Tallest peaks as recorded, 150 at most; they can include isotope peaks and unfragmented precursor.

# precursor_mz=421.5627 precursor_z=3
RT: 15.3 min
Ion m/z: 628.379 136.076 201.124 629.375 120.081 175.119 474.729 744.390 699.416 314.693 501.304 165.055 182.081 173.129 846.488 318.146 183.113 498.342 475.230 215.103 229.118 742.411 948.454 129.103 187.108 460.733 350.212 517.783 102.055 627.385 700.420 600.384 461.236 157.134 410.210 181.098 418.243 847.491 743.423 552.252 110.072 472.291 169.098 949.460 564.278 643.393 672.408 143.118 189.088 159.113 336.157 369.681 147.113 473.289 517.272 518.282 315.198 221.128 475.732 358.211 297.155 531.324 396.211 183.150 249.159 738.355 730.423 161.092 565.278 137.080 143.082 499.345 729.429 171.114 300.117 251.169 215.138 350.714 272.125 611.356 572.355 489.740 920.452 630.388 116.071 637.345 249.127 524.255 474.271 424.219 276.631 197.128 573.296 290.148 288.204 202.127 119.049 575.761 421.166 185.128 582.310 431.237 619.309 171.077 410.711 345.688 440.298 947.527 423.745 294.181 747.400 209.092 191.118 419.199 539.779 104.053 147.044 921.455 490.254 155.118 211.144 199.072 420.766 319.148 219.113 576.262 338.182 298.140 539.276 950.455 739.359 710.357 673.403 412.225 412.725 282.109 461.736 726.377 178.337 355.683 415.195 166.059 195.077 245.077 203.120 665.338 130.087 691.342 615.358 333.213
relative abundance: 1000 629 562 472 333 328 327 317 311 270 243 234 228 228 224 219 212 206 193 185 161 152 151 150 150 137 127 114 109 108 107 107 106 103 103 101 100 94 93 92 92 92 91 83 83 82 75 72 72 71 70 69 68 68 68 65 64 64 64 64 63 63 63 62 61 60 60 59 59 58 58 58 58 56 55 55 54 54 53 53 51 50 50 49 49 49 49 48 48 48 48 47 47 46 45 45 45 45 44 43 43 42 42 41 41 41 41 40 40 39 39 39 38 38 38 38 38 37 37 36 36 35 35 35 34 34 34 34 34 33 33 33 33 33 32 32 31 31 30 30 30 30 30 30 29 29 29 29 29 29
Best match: VESTFAPIKDR, probability 99%
Modified residues: none
Chemical formula: C56H91N15O18
Calculated mass: 1261.6667 Da
Mass error: -0.3 ppm
Intensity explained: 33%
Backbone bonds with an ion: 10 of 10
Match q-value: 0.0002
Protein match: Methyl-accepting chemotaxis protein (VC_A0031, Q9KND4)
Observed mass: 1261.666 Da
Matched peaks: 102.055 = imm(E); 120.081 = imm(F); 175.119 = y1; 201.124 = a2; 202.127 = a2 isotope; 229.118 = b2; 290.148 = y2; 298.140 = b3-H2O; 314.693 = y5^2+; 318.146 = int. STF-H2O; 319.148 = int. STF-H2O isotope; 336.157 = int. STF; 350.212 = y6^2+; 350.714 = y6^2+ isotope; 418.243 = y3; 423.745 = y7^2+; 474.271 = y8^2+; 517.783 = y9^2+; 518.282 = y9^2+ isotope; 531.324 = y4; 573.296 = y10-H2O^2+; 582.310 = y10^2+; 611.356 = y5-NH3; 628.379 = y5; 699.416 = y6; 700.420 = y6 isotope; 846.488 = y7; 847.491 = y7 isotope; 947.527 = y8

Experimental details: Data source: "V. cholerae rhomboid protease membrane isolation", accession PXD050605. Species sampled: Vibrio cholerae O1 biovar El Tor str. N16961. Sample conditions: strain: N16961; material: membrane fraction; fraction: gel band 10. Enzyme used for proteolysis: trypsin. Acquisition was done on Orbitrap Fusion Lumos.